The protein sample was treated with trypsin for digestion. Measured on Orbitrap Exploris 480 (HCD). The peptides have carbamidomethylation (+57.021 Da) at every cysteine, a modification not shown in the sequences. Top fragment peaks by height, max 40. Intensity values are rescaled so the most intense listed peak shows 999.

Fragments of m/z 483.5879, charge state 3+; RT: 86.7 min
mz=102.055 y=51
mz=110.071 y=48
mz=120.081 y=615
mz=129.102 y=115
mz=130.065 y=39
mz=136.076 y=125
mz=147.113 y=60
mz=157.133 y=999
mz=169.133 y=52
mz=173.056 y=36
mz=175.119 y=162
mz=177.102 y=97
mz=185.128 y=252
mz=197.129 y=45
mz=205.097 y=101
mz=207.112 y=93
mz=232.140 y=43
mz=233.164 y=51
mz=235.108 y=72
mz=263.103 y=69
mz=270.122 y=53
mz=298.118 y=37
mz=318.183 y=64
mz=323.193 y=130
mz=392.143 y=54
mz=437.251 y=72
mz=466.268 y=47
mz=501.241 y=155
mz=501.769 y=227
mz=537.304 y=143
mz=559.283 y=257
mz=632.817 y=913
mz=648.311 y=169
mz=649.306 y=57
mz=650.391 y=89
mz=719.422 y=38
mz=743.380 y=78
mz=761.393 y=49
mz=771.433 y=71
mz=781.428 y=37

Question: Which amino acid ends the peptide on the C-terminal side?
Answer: Residue: arginine (R).

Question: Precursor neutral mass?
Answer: In daltons, 1447.742, from (m/z − 1.00728) × 3.

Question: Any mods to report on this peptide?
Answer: None.

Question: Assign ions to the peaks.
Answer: {"175.119": "y1", "323.193": "y5 2+", "437.251": "y7 2+", "501.769": "y8 2+", "559.283": "y9 2+", "632.817": "y10 2+", "185.128": "b2", "743.380": "y6-NH3", "157.133": "a2", "235.108": "internal-FD-CO", "263.103": "internal-FD", "392.143": "internal-FDE", "102.055": "immonium E", "120.081": "immonium F"}

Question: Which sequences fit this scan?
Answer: AIFDEIDNSLRR - almost certain

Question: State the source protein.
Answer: Oxidoreductase (RL4302, Q1MB93, Rhizobium johnstonii), residues 106 to 117; it is shared, with other genes numbering 16.

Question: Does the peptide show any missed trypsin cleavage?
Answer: 1, after R11.